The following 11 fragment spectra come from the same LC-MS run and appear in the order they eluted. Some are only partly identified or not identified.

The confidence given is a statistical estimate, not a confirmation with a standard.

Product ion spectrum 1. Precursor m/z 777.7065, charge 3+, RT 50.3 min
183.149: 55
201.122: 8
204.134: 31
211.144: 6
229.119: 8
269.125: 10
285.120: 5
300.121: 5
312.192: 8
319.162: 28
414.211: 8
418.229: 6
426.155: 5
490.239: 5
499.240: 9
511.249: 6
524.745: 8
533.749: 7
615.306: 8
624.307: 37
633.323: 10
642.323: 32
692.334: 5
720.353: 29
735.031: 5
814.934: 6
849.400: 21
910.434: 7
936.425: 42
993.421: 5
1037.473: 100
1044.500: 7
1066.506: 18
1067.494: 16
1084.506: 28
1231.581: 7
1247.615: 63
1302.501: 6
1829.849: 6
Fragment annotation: 183.149: int(PI-CO), 201.122: a2, 204.134: y2, 211.144: int(PI), 229.119: b2, 269.125: int(NPG), 312.192: int(PIT), 319.162: y3, 414.211: int(NK(+57.02)N), 418.229: y4, 490.239: b9-H2O^2+, 499.240: b9^2+, 511.249: b4-NH3, 533.749: b10-H2O^2+, 615.306: y6-H2O, 624.307: y12^2+, 633.323: y6, 642.323: b5, 720.353: y7, 849.400: y8, 910.434: b8, 936.425: y9, 1037.473: y10, 1066.506: b10-H2O, 1067.494: b10-NH3, 1084.506: b10, 1247.615: y12
Proposed sequence: VENK(+57.02)NPGNSSPITSESNTVDGK
Posterior probability: 70%

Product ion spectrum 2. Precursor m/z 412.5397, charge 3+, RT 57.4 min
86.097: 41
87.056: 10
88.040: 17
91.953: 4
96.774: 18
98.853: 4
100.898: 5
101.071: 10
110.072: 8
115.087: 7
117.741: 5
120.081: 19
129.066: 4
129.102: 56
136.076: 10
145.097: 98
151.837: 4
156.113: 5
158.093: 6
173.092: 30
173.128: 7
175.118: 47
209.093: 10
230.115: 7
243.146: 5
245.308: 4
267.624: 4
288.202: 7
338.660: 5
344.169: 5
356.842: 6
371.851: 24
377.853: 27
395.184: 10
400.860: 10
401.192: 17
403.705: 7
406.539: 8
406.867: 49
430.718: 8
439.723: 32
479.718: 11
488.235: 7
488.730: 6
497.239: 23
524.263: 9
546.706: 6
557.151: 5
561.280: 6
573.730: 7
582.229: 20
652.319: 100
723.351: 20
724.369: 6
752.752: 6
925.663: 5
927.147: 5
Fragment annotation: none made
Proposed sequence: unknown

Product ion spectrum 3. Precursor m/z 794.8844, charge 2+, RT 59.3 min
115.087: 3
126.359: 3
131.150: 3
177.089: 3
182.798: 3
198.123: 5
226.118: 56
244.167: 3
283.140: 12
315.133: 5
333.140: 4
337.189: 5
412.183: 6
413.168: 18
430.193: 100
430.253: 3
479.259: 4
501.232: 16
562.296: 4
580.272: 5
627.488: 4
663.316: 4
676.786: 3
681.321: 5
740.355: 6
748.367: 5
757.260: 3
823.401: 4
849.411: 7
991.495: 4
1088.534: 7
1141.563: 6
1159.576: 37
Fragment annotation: 198.123: int(PQ-CO), 226.118: int(PQ), 283.140: int(PQG), 315.133: y3-H2O, 333.140: y3, 337.189: b4, 412.183: y4-H2O, 413.168: y4-NH3, 430.193: y4, 501.232: y5, 562.296: b6, 580.272: int(PAPQAD), 740.355: y8, 748.367: b8, 823.401: y9-H2O, 849.411: b9, 1088.534: b12, 1141.563: b13-H2O, 1159.576: b13
Proposed sequence: PAPAPQADTPAAAPQGE
Posterior probability: 90%
Formula: C68H105N19O25
Precursor error: +0.8 ppm
Cleavages seen: 7 of 16
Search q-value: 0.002
Protein's organism: Escherichia coli
Order not shown by the fragments: P1-A4, P5-Q6, A7-D8, P10-A12, Q15-E17

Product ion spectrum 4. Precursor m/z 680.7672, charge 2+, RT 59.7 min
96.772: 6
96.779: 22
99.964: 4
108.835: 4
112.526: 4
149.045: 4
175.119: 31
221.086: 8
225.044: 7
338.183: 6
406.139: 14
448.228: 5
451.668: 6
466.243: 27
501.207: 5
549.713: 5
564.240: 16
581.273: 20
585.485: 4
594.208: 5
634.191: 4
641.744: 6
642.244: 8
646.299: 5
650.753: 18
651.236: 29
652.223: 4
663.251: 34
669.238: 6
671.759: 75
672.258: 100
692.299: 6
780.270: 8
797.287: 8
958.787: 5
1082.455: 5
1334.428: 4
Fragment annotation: none made
Proposed sequence: none found

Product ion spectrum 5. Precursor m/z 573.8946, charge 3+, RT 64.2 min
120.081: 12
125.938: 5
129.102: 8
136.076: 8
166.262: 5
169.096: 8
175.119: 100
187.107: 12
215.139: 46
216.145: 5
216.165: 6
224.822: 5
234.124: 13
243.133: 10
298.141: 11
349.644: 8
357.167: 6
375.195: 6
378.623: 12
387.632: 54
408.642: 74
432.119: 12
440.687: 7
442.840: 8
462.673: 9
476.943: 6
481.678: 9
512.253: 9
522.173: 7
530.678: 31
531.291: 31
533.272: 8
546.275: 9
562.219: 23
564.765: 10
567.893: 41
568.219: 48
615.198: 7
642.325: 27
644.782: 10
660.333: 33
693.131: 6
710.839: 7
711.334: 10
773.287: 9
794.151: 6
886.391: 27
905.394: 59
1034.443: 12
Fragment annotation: 120.081: immonium F, 175.119: y1, 234.124: a2, 408.642: b6^2+, 530.678: b8^2+, 531.291: y5, 567.893: prec-H2O^3+, 568.219: prec-NH3^3+, 615.198: b10-NH3^2+, 642.325: y6-H2O, 644.782: y11-NH3^2+, 660.333: y6, 773.287: b13^2+, 886.391: y8-H2O
Proposed sequence: NFDNMREDEGLADR + a calcium ion in place of two protons (+37.947 Da) (site open)
Posterior probability: 40%

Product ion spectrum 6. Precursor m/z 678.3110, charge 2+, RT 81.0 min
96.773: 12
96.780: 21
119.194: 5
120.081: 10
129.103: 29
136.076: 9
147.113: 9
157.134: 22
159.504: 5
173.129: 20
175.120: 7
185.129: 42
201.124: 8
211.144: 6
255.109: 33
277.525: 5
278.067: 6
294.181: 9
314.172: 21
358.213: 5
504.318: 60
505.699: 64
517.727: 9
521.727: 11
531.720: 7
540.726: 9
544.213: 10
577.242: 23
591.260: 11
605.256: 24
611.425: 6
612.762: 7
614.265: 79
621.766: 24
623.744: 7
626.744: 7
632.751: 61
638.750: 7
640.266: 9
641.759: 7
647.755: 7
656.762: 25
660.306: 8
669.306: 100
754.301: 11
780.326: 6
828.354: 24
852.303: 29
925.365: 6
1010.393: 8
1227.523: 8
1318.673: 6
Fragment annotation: 120.081: immonium F, 129.103: y1-H2O, 147.113: y1, 157.134: a2, 185.129: b2, 211.144: int(PL), 294.181: y2, 314.172: b3, 358.213: int(PLF), 504.318: y4, 521.727: y9^2+, 577.242: y10-H2O^2+, 612.762: y11-H2O^2+, 621.766: y11^2+, 640.266: y5-NH3, 669.306: prec-H2O^2+, 754.301: y6-NH3, 828.354: y7, 852.303: b8, 925.365: y8-H2O
Proposed sequence: IAEVDGNDPLFK plus a calcium ion in place of two protons (+37.947 Da), site not determined
Posterior probability: 90%
Protein's organism: Escherichia coli

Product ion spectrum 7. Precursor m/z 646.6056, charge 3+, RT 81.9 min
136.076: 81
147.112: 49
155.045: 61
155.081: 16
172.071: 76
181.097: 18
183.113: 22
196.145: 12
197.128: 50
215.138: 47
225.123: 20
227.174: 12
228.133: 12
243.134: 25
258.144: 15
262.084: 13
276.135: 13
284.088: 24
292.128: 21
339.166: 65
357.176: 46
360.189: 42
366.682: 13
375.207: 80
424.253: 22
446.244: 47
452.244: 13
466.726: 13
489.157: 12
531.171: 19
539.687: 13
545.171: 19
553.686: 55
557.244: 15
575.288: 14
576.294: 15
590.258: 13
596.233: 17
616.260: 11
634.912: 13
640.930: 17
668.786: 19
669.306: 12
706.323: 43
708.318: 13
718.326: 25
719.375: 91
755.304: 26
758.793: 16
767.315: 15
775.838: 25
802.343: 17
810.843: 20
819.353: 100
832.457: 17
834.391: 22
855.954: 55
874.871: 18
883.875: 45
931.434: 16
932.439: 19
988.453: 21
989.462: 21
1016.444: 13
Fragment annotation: 136.076: immonium Y, 147.112: y1, 155.045: b2-NH3, 172.071: b2, 258.144: y2-NH3, 276.135: int(FQ), 284.088: b3-NH3, 360.189: y6^2+, 640.930: prec-NH3^3+, 668.786: y11^2+, 718.326: y12^2+, 719.375: y6, 767.315: y13-NH3^2+, 775.838: y13^2+, 810.843: y14-NH3^2+, 819.353: y14^2+, 832.457: y7, 874.871: y15-H2O^2+, 883.875: y15^2+
Proposed sequence: GNESDVYSSEIPAEFQK, carrying a calcium ion in place of two protons (+37.947 Da) at an undetermined site
Posterior probability: 90%
Protein's organism: Escherichia coli

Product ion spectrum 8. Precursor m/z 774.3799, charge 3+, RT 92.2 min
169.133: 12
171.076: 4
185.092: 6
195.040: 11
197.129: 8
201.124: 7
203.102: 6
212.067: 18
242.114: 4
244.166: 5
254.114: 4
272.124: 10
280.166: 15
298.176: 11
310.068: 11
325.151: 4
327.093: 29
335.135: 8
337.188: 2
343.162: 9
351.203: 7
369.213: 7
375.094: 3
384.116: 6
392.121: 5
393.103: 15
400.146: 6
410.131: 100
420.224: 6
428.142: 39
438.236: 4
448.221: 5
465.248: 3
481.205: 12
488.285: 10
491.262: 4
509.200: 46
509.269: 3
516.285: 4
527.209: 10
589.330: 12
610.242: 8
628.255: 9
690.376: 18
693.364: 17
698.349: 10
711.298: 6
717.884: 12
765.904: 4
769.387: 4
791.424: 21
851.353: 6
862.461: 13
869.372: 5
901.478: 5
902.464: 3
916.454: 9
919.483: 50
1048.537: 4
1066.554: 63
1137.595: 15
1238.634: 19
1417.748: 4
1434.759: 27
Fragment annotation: 169.133: int(PV-CO), 185.092: int(TT-H2O), 195.040: b2-NH3, 197.129: int(PV), 201.124: int(TV), 203.102: int(TT), 212.067: b2, 280.166: int(PVT-H2O), 298.176: int(PVT), 310.068: b3-NH3, 327.093: b3, 369.213: int(APVT), 400.146: a4, 410.131: b4-H2O, 428.142: b4, 488.285: y4, 509.200: b5-H2O, 516.285: int(PVTAF), 527.209: b5, 589.330: y5, 610.242: b6-H2O, 628.255: b6, 690.376: y6, 711.298: b7-H2O, 717.884: y14^2+, 791.424: y7, 862.461: y8, 869.372: b9-H2O, 901.478: y9-H2O, 902.464: y9-NH3, 919.483: y9, 1048.537: y10-H2O, 1066.554: y10, 1137.595: y11, 1238.634: y12, 1434.759: y14
Proposed sequence: N(-17.03)NDTVTTSAPVTAFGATTTNNIK
Posterior probability: 35%
Could also be: NN(-17.03)DTVTTSAPVTAFGATTTNNIK [35%]
Positional isomers that this scan does not fully resolve.

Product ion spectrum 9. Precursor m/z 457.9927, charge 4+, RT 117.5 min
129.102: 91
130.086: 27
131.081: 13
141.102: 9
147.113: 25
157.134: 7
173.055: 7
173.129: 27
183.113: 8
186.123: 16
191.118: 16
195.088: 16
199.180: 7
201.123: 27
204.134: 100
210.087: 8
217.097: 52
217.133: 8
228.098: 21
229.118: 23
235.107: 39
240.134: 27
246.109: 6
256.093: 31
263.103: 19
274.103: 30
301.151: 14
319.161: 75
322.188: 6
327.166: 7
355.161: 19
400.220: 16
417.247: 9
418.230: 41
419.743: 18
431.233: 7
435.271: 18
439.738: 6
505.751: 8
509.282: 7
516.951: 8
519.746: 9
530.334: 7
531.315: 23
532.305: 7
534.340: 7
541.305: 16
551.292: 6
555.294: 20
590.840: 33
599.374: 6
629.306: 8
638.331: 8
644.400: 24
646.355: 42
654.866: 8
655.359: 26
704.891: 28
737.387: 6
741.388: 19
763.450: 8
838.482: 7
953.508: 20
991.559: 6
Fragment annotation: 129.102: y1-H2O, 130.086: y1-NH3, 147.113: y1, 173.055: int(DG), 173.129: int(TV-CO), 183.113: int(TV-H2O), 186.123: y2-H2O, 195.088: int(GH), 201.123: int(TV), 204.134: y2, 229.118: int(VE), 235.107: a2, 256.093: int(DGT-H2O), 263.103: b2, 274.103: int(DGT), 301.151: y3-H2O, 319.161: y3, 400.220: y4-H2O, 418.230: y4, 419.743: y8^2+, 531.315: y5, 532.305: y10-H2O^2+, 541.305: y10^2+, 590.840: y11^2+, 644.400: y6, 646.355: y12-H2O^2+, 655.359: y12^2+, 704.891: y13^2+, 838.482: y8, 953.508: y9
Proposed sequence: FDGTVEVKDGHLIVN(+0.98)GK
Posterior probability: 99%
Formula: C81H129N21O27
Precursor error: +2.7 ppm
Cleavages seen: 13 of 16
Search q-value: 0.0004
Protein's organism: Escherichia coli
Order not shown by the fragments: F1-D2, G3-T4, G10-H11

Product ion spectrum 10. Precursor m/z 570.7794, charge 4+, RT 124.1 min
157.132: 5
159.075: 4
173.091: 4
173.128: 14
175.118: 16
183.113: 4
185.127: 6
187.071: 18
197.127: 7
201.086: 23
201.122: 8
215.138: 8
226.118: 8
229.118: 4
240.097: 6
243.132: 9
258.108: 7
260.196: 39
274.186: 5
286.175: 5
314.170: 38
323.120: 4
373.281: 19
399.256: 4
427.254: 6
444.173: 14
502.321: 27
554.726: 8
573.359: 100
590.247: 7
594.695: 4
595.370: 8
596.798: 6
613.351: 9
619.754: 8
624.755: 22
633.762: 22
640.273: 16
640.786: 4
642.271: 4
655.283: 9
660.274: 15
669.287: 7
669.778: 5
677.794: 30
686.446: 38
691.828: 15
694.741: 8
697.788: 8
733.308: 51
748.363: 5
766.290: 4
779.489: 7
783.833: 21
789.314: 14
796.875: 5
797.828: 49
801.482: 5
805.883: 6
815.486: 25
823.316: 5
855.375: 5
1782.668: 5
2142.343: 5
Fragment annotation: 159.075: a2, 187.071: b2, 260.196: y2, 314.170: int(ELA), 373.281: y3, 427.254: int(LAEI), 444.173: b4, 502.321: y4, 573.359: y5, 686.446: y6, 691.828: y13^2+, 748.363: y14^2+, 796.875: y15-H2O^2+, 805.883: y15^2+, 815.486: y7
Proposed sequence: ADEQILDIGDASAQELAEILK, carrying a calcium ion in place of two protons (+37.947 Da) at an undetermined site
Posterior probability: 90%
Protein's organism: Escherichia coli

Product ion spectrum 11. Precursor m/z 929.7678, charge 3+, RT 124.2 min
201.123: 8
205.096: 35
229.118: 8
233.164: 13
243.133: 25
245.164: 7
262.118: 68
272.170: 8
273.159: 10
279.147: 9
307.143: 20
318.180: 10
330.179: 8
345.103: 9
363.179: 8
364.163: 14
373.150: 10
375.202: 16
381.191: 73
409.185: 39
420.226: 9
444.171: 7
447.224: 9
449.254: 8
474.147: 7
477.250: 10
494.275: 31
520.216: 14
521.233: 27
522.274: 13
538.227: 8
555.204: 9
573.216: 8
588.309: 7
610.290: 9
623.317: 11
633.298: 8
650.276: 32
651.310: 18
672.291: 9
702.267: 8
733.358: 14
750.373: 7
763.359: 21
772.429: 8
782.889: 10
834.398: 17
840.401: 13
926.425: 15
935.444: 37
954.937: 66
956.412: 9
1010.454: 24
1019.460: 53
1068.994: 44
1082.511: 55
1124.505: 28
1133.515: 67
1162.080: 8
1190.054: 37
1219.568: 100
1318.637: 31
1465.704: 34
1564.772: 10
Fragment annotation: 201.123: int(EV-CO), 205.096: b2, 229.118: int(EV), 243.133: int(IE), 262.118: b3, 318.180: int(GFI), 345.103: int(GGDD), 381.191: a4, 409.185: b4, 447.224: int(GFIE), 494.275: a5, 521.233: y5, 522.274: b5, 610.290: y11^2+, 623.317: a6, 633.298: b6-H2O, 650.276: y6, 651.310: b6, 733.358: y13^2+, 750.373: b7, 763.359: y7, 782.889: y14^2+, 834.398: y8, 840.401: y15^2+, 926.425: y17^2+, 935.444: y9, 954.937: y18^2+, 1010.454: y19-H2O^2+, 1019.460: y19^2+, 1068.994: y20^2+, 1082.511: y10, 1124.505: y21-H2O^2+, 1133.515: y21^2+, 1190.054: y22^2+, 1219.568: y11, 1318.637: y12, 1465.704: y13, 1564.772: y14
Proposed sequence: GFGFIEVEGGDDVFVHFTAIEGD(-18.01)GYK
Posterior probability: 85%
Formula: C130H179N29O40
Precursor error: -1.7 ppm
Cleavages seen: 19 of 25
Protein's organism: Bacillus subtilis
Order not shown by the fragments: G1-F2, G10-D11, G22-K26

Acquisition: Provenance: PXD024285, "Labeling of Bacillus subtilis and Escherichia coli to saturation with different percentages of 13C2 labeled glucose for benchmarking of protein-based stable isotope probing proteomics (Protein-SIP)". Species listed for the study: Escherichia coli and Bacillus subtilis subsp. subtilis 6051-HGW. Enzymatic digestion was performed using trypsin. Peptides were fragmented with HCD and the spectra were recorded on Q Exactive Plus.